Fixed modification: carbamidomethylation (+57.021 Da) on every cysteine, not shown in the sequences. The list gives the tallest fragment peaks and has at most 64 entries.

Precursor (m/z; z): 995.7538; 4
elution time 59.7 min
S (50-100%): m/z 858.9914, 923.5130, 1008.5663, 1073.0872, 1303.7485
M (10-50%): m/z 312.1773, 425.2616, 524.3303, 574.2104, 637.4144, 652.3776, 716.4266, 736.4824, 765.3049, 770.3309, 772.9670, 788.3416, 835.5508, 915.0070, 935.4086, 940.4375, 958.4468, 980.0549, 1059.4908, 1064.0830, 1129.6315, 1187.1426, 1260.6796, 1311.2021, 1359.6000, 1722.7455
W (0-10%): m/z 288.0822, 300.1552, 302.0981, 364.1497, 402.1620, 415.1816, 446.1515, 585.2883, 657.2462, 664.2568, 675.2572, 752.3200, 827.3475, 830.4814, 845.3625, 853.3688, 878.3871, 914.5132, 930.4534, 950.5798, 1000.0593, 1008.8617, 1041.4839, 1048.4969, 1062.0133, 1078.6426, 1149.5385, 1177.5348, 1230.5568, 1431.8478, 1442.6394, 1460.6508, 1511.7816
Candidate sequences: {"GN[Deamidated]DSAQTLGITGNETFDIEGIEGDLKPQQDVVLVIHR": "fairly confident"}
Modifications: deamidation on N2 | Species: Cupriavidus necator | Measured neutral mass: 3978.986 Da | Stretches of unproven order: G1-D3, S4-A5, G12-N13, P27-Q28, H36-R37
Assignments: y(2) (312.1773), y(3) (425.2616), y(4) (524.3303), y(5) (637.4144), y(6) (736.4824), y(7) (835.5508), y(8) (950.5798), y(9) (1078.6426), y(11) (1303.7485), y(11)(2+) (652.3776), y(12) (1431.8478), y(12)(2+) (716.4266), y(13)(2+) (772.9670), y(14)(2+) (830.4814), y(15)(2+) (858.9914), y(16)(2+) (923.5130), y(17)(2+) (980.0549), y(18)(2+) (1008.5663), y(19)(2+) (1073.0872), y(20)(2+) (1129.6315), y(21)(2+) (1187.1426), y(22)(2+) (1260.6796), y(23)(2+) (1311.2021), y(27)(2+) (1511.7816), b(3) (288.0822), b(5) (446.1515), b(6) (574.2104), b(7) (675.2572), b(8) (788.3416), b(9) (845.3625), b(10) (958.4468), b(11) (1059.4908), b(13) (1230.5568), b(14) (1359.6000), b(15) (1460.6508), b(17) (1722.7455), y(16)-H2O(2+) (914.5132), y(16)-NH3(2+) (915.0070), y(18)-NH3(2+) (1000.0593), y(19)-H2O(2+) (1064.0830), b(7)-H2O (657.2462), b(8)-H2O (770.3309), b(9)-H2O (827.3475), b(10)-H2O (940.4375), b(11)-H2O (1041.4839), b(15)-H2O (1442.6394), a(10) (930.4534), internal IEG (300.1552), internal EGD (302.0981), internal TFD (364.1497), internal DSAQ (402.1620), internal DIEG (415.1816)

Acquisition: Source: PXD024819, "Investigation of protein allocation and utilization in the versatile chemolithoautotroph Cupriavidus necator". The sample originates from Cupriavidus necator H16. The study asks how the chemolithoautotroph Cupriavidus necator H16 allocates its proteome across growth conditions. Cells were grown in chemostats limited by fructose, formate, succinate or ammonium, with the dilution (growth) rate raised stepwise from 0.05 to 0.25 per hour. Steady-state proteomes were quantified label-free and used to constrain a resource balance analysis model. Recorded for this sample: strain: H16 (DSM 428); genome: GCA_000009285.2; material: whole cells; setting: chemostat steady state; medium: minimal medium, ammonium limitation (fructose carbon source); dilution rate: 0.20 per hour. The peptides come from proteins digested with trypsin. Mass spectrometer Q Exactive HF, fragmentation HCD.